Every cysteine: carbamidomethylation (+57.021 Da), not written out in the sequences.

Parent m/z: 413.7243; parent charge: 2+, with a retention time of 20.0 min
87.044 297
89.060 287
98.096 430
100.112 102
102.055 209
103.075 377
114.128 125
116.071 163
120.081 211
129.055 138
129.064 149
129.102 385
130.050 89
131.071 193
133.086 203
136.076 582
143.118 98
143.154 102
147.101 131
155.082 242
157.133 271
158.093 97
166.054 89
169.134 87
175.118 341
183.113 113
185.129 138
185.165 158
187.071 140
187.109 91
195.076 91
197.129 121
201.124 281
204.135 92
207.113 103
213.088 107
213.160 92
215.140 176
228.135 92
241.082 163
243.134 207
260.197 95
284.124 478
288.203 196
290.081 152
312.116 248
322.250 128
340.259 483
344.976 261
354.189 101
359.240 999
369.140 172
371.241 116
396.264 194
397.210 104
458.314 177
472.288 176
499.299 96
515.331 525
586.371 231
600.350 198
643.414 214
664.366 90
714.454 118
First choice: (-17.03)-QEAGVALR
ID confidence: 0.99
Close rivals: none
Formula: C35H59N11O12
Theoretical neutral mass: 825.4345 Da
Precursor mass error: -0.5 ppm
Matched intensity: 31%
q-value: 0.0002
Measured neutral mass: 825.434 Da
Ions assigned: 359.24 y3; 515.33 y5; 284.12 a3; 175.12 y1; 312.12 b3; 586.37 y6; 102.06 imm E; 288.20 y2; 458.31 y4; 369.14 b4; 241.08 b2; 213.09 a2; 158.09 y1-NH3; 228.14 internal AGV

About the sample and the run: Protease used: trypsin. Spectra were acquired by HCD fragmentation; the instrument was Orbitrap Exploris 240.